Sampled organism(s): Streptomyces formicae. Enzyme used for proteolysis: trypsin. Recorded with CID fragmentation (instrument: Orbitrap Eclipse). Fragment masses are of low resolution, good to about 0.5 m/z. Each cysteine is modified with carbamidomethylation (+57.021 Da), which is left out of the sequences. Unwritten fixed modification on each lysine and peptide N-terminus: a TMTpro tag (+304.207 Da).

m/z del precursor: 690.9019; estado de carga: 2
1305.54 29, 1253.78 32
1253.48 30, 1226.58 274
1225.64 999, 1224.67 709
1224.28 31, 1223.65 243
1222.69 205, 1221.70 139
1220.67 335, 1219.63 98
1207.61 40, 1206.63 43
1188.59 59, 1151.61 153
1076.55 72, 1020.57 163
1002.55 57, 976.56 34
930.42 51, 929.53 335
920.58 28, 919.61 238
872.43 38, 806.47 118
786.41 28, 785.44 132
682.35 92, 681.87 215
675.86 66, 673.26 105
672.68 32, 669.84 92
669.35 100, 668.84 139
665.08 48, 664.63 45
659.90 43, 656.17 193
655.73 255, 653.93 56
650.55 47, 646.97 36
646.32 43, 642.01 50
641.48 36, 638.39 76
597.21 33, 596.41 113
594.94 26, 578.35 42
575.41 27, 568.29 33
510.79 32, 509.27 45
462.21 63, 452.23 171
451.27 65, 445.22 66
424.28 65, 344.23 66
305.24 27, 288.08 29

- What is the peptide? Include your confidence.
  FGSPLLTWR
Assignment confidence: 0.99

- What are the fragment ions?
  * 462.21 = y3
* 575.41 = y4
* 785.44 = y6
* 872.43 = y7
* 929.53 = y8
* 452.23 = b1
* 509.27 = b2
* 596.41 = b3
* 806.47 = b5
* 919.61 = b6
* 1020.57 = b7
* 1206.63 = b8
* 344.23 = y2-NH3
* 445.22 = y3-NH3
* 578.35 = b3-H2O
* 1002.55 = b7-H2O
* 1188.59 = b8-H2O
* 424.28 = a1
* 568.29 = a3
* 681.87 = parent-H2O²⁺
* 597.21 = b3 13C
* 786.41 = y6 13C
* 920.58 = b6 13C
* 930.42 = y8 13C
* 1207.61 = b8 13C

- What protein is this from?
  cAMP-binding proteins-catabolite gene activator and regulatory subunit of cAMP-dependent protein kinase (KY5_2744, A0A291Q809), residues 355 to 363.

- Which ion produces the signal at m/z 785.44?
  The signal at m/z 785.44 corresponds to y6, namely the last 6 residues (PLLTWR), charge 1+.

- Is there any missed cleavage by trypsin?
  Zero missed sites.